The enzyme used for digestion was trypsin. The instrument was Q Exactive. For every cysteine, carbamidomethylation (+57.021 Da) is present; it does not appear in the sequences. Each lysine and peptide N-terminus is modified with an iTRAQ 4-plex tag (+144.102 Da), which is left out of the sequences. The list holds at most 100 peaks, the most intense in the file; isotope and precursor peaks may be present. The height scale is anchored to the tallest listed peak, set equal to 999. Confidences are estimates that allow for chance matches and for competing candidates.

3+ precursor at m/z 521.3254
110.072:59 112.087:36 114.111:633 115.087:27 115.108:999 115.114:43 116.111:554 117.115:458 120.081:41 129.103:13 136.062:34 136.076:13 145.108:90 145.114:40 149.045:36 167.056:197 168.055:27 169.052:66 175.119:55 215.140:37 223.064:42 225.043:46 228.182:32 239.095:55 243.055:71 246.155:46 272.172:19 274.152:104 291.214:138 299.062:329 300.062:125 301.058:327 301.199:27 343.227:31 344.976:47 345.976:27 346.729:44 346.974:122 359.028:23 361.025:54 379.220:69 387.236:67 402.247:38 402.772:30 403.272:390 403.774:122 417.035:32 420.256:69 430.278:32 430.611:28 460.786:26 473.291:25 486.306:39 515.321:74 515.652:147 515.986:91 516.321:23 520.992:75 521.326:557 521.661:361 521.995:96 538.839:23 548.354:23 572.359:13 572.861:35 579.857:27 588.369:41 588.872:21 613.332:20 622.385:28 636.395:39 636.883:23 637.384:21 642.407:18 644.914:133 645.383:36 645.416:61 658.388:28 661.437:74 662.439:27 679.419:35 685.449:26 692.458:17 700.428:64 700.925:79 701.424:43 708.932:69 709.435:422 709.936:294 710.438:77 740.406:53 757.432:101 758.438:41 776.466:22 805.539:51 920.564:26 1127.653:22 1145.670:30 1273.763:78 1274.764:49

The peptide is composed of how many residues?
A total of 9 residues.

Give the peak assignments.
y1 (291.214), y2 (420.256), y3 (692.458), y3(2+) (346.729), y4 (805.539), y4(2+) (403.272), y5 (920.564), y5(2+) (460.786), y6(2+) (538.839), y7(2+) (588.369), y8(2+) (644.914), y8(3+) (430.278), b1 (274.152), b2 (387.236), b3 (486.306), b4 (642.407), b5 (757.432), b5(2+) (379.220), y2-18 (402.247), y7-17(2+) (579.857), y8-17(2+) (636.395), b5-17 (740.406), a1 (246.155), precursor-18(3+) (515.321), precursor-17(3+) (515.652), precursor(3+) (521.326), immonium R-17 (112.087), tag ion (145.108), tag reporter (114.111), tag reporter (115.108), tag reporter (115.114), tag reporter (116.111), tag reporter (117.115), y4(2+)+i (403.774), y8(3+)+i (430.611), precursor-17(3+)+i (515.986), precursor-17(3+)+2i (516.321), precursor(3+)+i (521.661), precursor(3+)+2i (521.995), y7(2+)+i (588.872), y8(2+)+i (645.416), b5+i (758.438)

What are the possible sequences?
EIVRDIKEK (confident, 99%)